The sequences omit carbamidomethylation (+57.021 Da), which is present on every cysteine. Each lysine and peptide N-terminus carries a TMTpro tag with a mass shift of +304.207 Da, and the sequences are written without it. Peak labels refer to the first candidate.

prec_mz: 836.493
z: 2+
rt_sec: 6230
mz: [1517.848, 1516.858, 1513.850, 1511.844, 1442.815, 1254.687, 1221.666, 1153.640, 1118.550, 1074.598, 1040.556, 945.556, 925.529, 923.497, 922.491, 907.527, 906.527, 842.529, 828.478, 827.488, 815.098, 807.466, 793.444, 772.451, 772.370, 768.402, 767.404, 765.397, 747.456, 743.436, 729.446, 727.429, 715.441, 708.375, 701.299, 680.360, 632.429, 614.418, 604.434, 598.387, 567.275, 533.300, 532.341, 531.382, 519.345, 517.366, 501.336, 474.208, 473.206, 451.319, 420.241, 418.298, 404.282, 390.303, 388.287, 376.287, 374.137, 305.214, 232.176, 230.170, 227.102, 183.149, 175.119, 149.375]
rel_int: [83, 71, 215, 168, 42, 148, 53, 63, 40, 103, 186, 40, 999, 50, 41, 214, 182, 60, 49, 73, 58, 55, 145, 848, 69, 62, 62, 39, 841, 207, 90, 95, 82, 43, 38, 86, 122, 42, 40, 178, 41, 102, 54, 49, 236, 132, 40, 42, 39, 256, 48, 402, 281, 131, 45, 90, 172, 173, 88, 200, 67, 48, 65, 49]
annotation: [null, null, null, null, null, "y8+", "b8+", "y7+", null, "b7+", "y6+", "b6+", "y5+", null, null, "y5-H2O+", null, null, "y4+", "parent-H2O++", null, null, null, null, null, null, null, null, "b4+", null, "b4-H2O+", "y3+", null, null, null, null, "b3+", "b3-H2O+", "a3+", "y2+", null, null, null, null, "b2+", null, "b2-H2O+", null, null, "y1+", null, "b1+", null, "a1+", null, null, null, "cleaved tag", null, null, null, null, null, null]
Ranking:
  LTIDPTEFK (high)
Molecular formula: C65[13C]14H128N12[15N]4O22 | Share of listed intensity explained: 51% | Cleavages seen: 8 of 8 | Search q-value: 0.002 | Organism: Homo sapiens | Observed mass: 1670.971 Da | Specificity: one end was not made by the enzyme | Order not fixed by the main ion series: none

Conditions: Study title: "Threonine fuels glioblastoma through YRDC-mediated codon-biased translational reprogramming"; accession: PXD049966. The specimen is from Homo sapiens. Sample conditions: strain: GSC456; material: glioblastoma stem cells; health: glioblastoma; fraction: 04. The protein sample was treated with trypsin for digestion. Setup: Orbitrap Fusion Lumos, HCD.